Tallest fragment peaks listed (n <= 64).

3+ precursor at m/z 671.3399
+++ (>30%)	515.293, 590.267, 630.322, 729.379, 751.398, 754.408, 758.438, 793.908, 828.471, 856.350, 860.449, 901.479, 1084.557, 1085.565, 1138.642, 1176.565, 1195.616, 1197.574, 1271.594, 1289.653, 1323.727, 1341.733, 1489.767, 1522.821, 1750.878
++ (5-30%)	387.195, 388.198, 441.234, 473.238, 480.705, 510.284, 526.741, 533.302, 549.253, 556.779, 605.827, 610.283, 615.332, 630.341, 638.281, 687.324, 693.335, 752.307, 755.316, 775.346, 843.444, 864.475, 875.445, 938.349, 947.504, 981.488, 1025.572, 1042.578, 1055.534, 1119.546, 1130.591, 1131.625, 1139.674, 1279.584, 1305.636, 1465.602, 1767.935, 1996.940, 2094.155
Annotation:
387.195: y3
515.293: y4
630.322: y5
729.379: y6
1119.546: y10
1176.565: y11
1289.653: y12
1489.767: y14
793.908: y15^2+
875.445: y16^2+
610.283: b5
1522.821: y15-CH4SO
843.444: y16-CH4SO^2+
Top candidate: YVYPSLLGSGM[Oxidation]VVDKPDR, probability 0.99
Elemental formula: C90H142N22O28S | Calculated mass: 2011.0085 Da | Precursor mass error: -5.3 ppm | Share of listed intensity explained: 25% | Cleavages seen: 11 of 17 | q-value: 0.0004 | From protein: Biotinidase (LOC115173883, A0A674CIU0) | Neutral mass: 2010.998 Da

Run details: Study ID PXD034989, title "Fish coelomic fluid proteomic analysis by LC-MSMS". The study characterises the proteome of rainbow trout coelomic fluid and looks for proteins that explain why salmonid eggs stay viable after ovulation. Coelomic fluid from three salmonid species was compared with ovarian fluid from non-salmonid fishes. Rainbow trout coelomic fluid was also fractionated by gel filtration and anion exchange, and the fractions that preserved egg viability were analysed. Proteolytic enzyme: trypsin. The instrument was timsTOF Pro.